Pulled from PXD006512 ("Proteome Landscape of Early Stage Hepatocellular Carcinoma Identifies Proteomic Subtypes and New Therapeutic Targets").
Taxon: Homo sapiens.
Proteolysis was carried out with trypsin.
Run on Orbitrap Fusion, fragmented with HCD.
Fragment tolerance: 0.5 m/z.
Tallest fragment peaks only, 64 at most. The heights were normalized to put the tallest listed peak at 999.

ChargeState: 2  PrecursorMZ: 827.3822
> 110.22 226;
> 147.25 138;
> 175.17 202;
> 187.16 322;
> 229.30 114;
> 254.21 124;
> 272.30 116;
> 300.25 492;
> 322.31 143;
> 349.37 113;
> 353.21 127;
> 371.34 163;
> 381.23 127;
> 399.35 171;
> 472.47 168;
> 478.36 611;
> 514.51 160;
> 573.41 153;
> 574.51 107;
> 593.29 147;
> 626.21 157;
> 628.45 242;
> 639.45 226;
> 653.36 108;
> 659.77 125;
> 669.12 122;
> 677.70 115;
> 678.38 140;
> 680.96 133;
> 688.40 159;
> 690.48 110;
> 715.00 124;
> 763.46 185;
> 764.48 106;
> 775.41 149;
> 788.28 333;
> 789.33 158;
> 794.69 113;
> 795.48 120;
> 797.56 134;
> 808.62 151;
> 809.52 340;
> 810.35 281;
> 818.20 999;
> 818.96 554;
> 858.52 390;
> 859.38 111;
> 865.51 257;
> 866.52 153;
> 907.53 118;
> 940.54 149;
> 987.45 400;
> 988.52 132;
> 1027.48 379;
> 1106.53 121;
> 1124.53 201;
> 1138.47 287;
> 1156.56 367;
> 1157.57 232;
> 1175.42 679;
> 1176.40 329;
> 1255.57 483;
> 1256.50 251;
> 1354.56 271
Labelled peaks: y1 = 147.25; y3 = 349.37; y5 = 573.41; y6 = 688.40; y8 = 940.54; y9 = 1027.48; y9(2+) = 514.51; y10 = 1156.56; y11 = 1255.57; y11(2+) = 628.45; y12 = 1354.56; b2 = 187.16; b3 = 300.25; b4 = 399.35; b12(2+) = 653.36; y10-18 = 1138.47; b4-18 = 381.23; a3 = 272.30; a4 = 371.34; prec-18(2+) = 818.20; H immonium = 110.22; y10 iso1 = 1157.57; y11 iso1 = 1256.50
Interpretation: EGIVVESN[Deamidated]HDSHMAK, probability 95%
Modified residues: deamidation on N8
Formula: C68H108N20O26S
Error: +2.1 ppm
Intensity explained: 42%
Backbone bonds with an ion: 10 of 14
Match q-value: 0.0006
Source protein: Na(+)/H(+) exchange regulatory cofactor NHE-RF3 (PDZK1, Q5T2W1)
Protein positions: 486-500
Organism: Homo sapiens
Neutral mass: 1652.750 Da
Order not fixed by the main ion series: E1-G2, N8-H9, S11-H12, M13-A14